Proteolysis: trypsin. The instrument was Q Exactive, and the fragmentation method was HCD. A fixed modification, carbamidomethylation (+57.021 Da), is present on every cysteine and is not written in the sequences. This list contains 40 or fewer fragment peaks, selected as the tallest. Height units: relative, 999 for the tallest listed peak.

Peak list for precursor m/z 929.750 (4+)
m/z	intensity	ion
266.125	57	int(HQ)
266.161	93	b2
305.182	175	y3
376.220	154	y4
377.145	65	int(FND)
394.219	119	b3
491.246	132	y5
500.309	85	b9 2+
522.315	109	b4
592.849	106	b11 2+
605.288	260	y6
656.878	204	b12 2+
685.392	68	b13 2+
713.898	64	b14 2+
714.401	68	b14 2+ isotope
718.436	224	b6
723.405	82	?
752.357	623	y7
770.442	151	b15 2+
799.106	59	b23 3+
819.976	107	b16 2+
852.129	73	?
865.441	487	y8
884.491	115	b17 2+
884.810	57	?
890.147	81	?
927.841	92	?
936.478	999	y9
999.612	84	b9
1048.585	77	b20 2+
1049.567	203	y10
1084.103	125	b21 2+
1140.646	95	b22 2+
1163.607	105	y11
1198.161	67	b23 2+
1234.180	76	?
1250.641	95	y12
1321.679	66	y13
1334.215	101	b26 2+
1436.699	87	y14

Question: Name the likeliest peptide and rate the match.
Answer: KHQKPVPALGQQGGIVEKEAAIDASNIAIFNDATGK - firm

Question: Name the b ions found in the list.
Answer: b2, b3, b4, b6, b9, b11, b12, b13, b14, b15, b16, b17, b20, b21, b22, b23 and b26.

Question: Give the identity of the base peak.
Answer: m/z 936.478, ion y9, the last 9 residues (AIFNDATGK), charge 1+.

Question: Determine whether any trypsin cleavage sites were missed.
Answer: Missed cleavage count: 2; located after K1 and K18.